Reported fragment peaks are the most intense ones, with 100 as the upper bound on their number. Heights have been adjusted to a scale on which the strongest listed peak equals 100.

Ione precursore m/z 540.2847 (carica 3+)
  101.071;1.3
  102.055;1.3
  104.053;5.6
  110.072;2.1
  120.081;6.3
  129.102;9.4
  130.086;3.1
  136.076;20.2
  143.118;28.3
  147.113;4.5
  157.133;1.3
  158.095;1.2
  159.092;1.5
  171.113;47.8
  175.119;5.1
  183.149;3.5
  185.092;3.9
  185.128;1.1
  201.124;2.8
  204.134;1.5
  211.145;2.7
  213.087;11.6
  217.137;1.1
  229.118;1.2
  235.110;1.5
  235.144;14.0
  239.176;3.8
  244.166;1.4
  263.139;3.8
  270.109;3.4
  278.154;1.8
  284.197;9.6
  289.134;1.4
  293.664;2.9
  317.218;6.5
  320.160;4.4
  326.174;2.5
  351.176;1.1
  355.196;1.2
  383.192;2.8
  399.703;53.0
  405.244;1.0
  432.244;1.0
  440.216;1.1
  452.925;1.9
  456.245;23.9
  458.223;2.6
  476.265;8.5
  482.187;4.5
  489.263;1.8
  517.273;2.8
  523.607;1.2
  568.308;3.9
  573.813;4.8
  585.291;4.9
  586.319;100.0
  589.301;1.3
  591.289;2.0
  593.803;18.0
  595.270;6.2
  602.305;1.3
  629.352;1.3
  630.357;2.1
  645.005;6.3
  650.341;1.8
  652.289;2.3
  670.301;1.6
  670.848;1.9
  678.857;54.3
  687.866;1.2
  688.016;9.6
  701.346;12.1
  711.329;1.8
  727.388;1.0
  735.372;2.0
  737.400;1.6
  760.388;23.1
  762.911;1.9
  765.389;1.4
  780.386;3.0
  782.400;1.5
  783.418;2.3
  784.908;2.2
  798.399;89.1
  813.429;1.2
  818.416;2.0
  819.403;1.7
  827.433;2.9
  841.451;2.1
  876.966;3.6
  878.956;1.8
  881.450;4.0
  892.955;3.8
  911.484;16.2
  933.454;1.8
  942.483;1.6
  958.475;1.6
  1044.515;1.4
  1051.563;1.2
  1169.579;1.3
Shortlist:
1. VYGIPRDQVDAVMR | 0.99
Elemental formula: C70H115N21O21S
Mass error: +1.6 ppm
Bonds covered: 9 of 13
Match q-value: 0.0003
Organism: Akkermansia muciniphila
Measured neutral mass: 1617.832 Da
Annotation: 101.071: Q immonium, 104.053: M immonium, 136.076: Y immonium, 158.095: y1-NH3, 175.119: y1, 235.144: a2, 263.139: b2, 289.134: y2-NH3, 320.160: b3, 456.245: b8-H2O 2+, 458.223: y8-H2O 2+, 476.265: y4, 585.291: y10-NH3 2+, 591.289: y5, 593.803: y10 2+, 650.341: y11 2+, 678.857: y12 2+, 760.388: y13 2+, 783.418: b7-H2O, 818.416: y7, 933.454: y8, 1169.579: y10-NH3

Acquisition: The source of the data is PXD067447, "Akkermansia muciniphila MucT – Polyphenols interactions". The sample under study is from Akkermansia muciniphila ATCC BAA-835. Digestion of the proteins employed trypsin. The instrument in this experiment was Orbitrap Exploris 480; ions were fragmented by HCD.